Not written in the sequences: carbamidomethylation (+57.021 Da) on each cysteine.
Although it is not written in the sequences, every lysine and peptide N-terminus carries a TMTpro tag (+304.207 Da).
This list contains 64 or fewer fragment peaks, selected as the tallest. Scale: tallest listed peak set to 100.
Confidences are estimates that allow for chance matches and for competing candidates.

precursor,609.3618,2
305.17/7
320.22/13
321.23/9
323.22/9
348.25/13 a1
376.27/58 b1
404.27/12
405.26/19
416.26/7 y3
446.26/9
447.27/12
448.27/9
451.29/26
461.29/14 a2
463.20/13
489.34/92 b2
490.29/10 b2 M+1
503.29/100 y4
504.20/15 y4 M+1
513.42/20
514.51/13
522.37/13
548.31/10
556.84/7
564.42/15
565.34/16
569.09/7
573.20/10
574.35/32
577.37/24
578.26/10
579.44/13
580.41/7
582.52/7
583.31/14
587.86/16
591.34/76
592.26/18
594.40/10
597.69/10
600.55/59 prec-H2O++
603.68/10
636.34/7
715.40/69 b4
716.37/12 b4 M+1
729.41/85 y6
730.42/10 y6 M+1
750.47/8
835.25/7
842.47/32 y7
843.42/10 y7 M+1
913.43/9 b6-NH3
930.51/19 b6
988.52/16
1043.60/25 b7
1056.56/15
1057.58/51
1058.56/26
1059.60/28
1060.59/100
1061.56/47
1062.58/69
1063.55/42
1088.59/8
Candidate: AIPESQIR - 98%
Mods: only the fixed ones; Chemical formula: C47[13C]7H93N13[15N]2O16; Explained intensity: 41%; Cleavages seen: 6 of 7; Species: Homo sapiens; Neutral mass: 1216.709 Da; Stretches of unproven order: P3-E4

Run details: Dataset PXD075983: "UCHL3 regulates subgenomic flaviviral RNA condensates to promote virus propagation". organism=Homo sapiens. The study asks which host proteins associate with Zika virus subgenomic flaviviral RNA (sfRNA) during infection. HEK293 cells expressing a BoxB-tagged sfRNA or a control RNA motif together with the BASU biotin ligase were infected with Zika virus or mock-infected, and biotinylated proteins were captured on streptavidin and quantified by isobaric-labelled LC-MS/MS. Biotin-labelled proteins captured on streptavidin magnetic beads, eluted by boiling, digested, TMT labelled, peptides fractionated; LC-MS/MS on Q Exactive Orbitrap. Conditions of this sample: strain: HEK293; material: streptavidin pulldown of cell lysate; extract: biotinylated proteins (BASU proximity labelling, streptavidin enrichment); mixed conditions: ZIKV sfRNA-BoxB or control RNA motif, Zika virus or mock infection. Enzyme: trypsin. Spectra were acquired by CID fragmentation; the instrument was Q Exactive HF. Fragment tolerance: 0.5 m/z.